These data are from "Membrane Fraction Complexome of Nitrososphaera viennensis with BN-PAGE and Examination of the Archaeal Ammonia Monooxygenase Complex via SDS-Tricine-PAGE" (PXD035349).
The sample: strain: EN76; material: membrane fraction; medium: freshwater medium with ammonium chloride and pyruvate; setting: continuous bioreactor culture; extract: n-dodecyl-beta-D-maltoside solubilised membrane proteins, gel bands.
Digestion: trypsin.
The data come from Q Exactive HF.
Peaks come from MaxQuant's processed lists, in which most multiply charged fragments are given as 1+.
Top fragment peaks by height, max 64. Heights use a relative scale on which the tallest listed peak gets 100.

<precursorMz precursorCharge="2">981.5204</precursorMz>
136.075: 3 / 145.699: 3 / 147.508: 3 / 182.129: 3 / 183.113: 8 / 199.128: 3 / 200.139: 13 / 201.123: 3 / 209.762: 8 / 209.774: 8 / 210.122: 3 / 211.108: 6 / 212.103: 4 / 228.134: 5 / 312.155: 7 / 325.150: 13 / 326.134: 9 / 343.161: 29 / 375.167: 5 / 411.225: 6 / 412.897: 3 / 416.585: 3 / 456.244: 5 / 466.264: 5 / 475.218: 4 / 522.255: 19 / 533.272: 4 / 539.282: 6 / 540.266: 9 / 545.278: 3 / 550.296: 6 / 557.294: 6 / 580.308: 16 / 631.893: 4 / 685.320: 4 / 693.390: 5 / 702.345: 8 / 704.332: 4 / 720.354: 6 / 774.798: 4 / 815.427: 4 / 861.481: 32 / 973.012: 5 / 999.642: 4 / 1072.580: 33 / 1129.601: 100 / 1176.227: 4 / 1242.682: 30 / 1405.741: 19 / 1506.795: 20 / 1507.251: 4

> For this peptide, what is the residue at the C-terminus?
Lysine, K.

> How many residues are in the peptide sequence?
Peptide length = 18 residues.

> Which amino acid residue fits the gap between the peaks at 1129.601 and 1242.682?
Spacing 113.081 -> leucine or isoleucine (L/I), residue mass 113.084.

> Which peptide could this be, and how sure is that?
1) QVDITYIGPNPAINGYVK	near certain

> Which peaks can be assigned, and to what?
466.26: y4; 580.31: y5; 693.39: y6; 861.48: y8; 1072.58: y10; 1129.60: y11; 1242.68: y12; 1405.74: y13; 1506.80: y14; 228.13: b2; 343.16: b3; 456.24: b4; 557.29: b5; 720.35: b6; 210.12: b2-H2O; 211.11: b2-NH3; 325.15: b3-H2O; 326.13: b3-NH3; 539.28: b5-H2O; 540.27: b5-NH3; 702.35: b6-H2O; 815.43: b7-H2O; 200.14: a2; 973.01: parent-NH3++; 212.10: internal-PN; 136.08: immonium Y

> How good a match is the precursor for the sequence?
The deviation from the calculated m/z of 981.5202 is +0.2 ppm.

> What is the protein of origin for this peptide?
ABC uptake transporter, substrate-binding protein (NVIE_024150, A0A060HND3), residues 105 to 122.